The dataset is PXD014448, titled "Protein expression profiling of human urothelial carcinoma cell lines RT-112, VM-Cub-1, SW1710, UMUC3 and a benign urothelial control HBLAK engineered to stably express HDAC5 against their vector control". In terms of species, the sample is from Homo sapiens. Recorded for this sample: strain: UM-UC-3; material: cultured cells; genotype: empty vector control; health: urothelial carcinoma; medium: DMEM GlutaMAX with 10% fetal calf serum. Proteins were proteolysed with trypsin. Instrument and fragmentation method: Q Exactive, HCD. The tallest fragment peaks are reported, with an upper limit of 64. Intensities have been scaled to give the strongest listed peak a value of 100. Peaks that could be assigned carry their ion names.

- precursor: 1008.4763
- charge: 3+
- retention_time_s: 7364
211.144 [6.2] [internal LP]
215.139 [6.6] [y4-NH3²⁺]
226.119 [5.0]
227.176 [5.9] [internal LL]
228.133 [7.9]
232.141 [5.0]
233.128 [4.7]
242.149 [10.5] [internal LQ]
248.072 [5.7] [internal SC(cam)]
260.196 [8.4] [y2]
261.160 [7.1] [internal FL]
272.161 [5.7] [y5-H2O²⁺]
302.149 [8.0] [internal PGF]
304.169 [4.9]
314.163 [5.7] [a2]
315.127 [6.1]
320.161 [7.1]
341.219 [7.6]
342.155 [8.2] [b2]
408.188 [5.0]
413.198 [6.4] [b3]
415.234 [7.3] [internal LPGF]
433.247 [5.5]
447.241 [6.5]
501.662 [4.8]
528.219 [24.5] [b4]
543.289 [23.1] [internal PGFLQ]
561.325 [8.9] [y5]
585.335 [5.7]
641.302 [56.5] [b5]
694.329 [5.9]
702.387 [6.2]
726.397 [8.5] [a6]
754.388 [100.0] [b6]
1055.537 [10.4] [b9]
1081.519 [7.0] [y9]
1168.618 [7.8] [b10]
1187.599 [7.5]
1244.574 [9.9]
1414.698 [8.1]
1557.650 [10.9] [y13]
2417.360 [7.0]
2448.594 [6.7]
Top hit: (cam)-HFADLLPGFLQAVNDSC(cam)YQNDDSVLK, probability 35%
Precursor neutral mass: 3022.407 Da